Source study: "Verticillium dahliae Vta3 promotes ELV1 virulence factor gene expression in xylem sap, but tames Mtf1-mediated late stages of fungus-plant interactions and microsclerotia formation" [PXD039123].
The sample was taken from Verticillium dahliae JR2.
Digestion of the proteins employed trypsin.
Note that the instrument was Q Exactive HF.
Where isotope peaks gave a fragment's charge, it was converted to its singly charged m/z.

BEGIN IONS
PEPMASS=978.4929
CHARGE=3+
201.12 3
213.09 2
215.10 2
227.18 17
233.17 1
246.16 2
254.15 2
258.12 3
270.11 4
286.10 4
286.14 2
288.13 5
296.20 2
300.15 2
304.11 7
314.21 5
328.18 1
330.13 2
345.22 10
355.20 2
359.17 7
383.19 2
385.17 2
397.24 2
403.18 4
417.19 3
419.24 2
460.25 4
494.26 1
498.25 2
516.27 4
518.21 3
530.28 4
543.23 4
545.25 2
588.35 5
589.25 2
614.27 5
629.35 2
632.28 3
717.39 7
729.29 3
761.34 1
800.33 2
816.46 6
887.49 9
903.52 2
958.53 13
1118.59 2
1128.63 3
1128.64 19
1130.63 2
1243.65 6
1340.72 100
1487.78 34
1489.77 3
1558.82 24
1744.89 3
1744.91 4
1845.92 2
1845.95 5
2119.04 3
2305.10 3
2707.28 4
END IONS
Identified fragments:
201.12  int LS
213.09  int PD
215.10  int DV
227.18  b2
246.16  y2
258.12  int WA
270.11  int PDG
286.10  int STD-H2O
288.13  int WT
296.20  b3-H2O
300.15  int AVE
304.11  int STD
314.21  b3
330.13  int DVD
345.22  y3
359.17  int TWA
383.19  int PDGL
397.24  b4-H2O
403.18  int STDV
417.19  int LSTD
460.25  y4
530.28  b5
545.25  int WTWA
588.35  y5
629.35  b6
717.39  y6
816.46  y7
887.49  y8
958.53  y9
1128.64  y11
1243.65  y12
1340.72  y13
1487.78  y14
1558.82  y15
1744.89  y16
1845.95  y17
2119.04  y19
2305.10  y21
2707.28  y25
Best candidate: ILSTDVDASWTWAFPDGLAAVEKDVAR (99%)
Molecular formula: C133H201N33O42; Error: -1.3 ppm; Explained intensity: 85%; Bond coverage: 20 of 26; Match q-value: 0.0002; Order not shown by the fragments: T4-D5, D7-A8, S9-W10, G17-L18, A26-R27